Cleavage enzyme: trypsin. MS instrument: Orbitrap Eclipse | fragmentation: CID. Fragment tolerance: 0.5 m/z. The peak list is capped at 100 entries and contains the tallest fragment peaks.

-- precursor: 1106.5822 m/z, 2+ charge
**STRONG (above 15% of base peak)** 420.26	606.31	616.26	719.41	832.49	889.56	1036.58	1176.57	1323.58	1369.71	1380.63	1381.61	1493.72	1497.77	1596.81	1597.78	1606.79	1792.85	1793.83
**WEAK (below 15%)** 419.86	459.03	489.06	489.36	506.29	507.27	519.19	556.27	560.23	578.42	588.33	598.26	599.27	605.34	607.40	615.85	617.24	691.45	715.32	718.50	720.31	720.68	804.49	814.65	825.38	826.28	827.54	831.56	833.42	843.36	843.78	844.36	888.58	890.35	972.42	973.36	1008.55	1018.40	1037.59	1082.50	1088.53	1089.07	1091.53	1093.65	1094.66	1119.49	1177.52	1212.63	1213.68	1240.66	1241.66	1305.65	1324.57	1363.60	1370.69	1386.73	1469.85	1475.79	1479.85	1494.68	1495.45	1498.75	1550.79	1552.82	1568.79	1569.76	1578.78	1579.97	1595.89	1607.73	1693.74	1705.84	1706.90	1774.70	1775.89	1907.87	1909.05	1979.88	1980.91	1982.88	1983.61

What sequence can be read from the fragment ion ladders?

The precursor ion at m/z 1106.5822 carries charge 2+, so its neutral mass is 2211.150 Da.

The y-ion series, read from the C-terminus, with a start of 19.018 (water plus a proton):
y? 519.19: +500.17 = a gap of unknown composition
y? 616.26: +97.07 = P
y? 715.32: +99.06 = V
y? 843.36: +128.04 = Q
y? 972.42: +129.06 = E
y? 1119.49: +147.07 = F
y? 1176.57: +57.08 = G
y? 1323.58: +147.01 = F
y? 1380.63: +57.05 = G
y? 1493.72: +113.09 = L/I
y? 1606.79: +113.07 = L/I
y? 1705.84: +99.05 = V
y? 1792.85: +87.01 = S
How far from the last y ion to MH+? 419.31 = D with the terminal +304.21

b series | from N-terminus | start H+ (1.007):
b1 420.26: +419.25 = D with the terminal +304.21
b2 507.27: +87.01 = S
b3 606.31: +99.04 = V
b4 719.41: +113.10 = L/I
b5 832.49: +113.08 = L/I
b6 889.56: +57.07 = G
b7 1036.58: +147.02 = F
b8 1093.65: +57.07 = G
b9 1240.66: +147.01 = F
b10 1369.71: +129.05 = E
b11 1497.77: +128.06 = Q
b12 1596.81: +99.04 = V

So far the sequence reads (tmtpro)-DSVLLGFGFEQVP<500.17>, with masses in place of the unread parts. Each L may be isoleucine.

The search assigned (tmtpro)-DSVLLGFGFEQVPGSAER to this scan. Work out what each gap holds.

500.17 Da is GSAER, whose residues add up to 500.234.
Whole peptide: calculated 2211.150 Da, measured 2211.150.

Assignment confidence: 99%
What each peak is: b1+ 420.26, b2+ 507.27, y5+ 519.19, a3+ 578.42, b3-H2O+ 588.33, y6-NH3+ 599.27, b3+ 606.31, b3+ M+1 607.40, y6+ 616.26, y6+ M+1 617.24, a4+ 691.45, y7+ 715.32, b4+ 719.41, b4+ M+1 720.31, a5+ 804.49, y8-H2O+ 825.38, b5+ 832.49, b5+ M+1 833.42, y8+ 843.36, b6+ 889.56, y9+ 972.42, y9+ M+1 973.36, a7+ 1008.55, b7+ 1036.58, b7+ M+1 1037.59, b8+ 1093.65, b8+ M+1 1094.66, y10+ 1119.49, y11+ 1176.57, y11+ M+1 1177.52, a9+ 1212.63, b9+ 1240.66, b9+ M+1 1241.66, y12+ 1323.58, y12+ M+1 1324.57, y13-NH3+ 1363.60, b10+ 1369.71, b10+ M+1 1370.69, y13+ 1380.63, y13+ M+1 1381.61, y14+ 1493.72, y14+ M+1 1494.68, b11+ 1497.77, b11+ M+1 1498.75, a12+ 1568.79, b12-H2O+ 1578.78, b12-H2O+ M+1 1579.97, b12+ 1596.81, b12+ M+1 1597.78, y15+ 1606.79, y15+ M+1 1607.73, y16+ 1705.84, y16+ M+1 1706.90, y17+ 1792.85, y17+ M+1 1793.83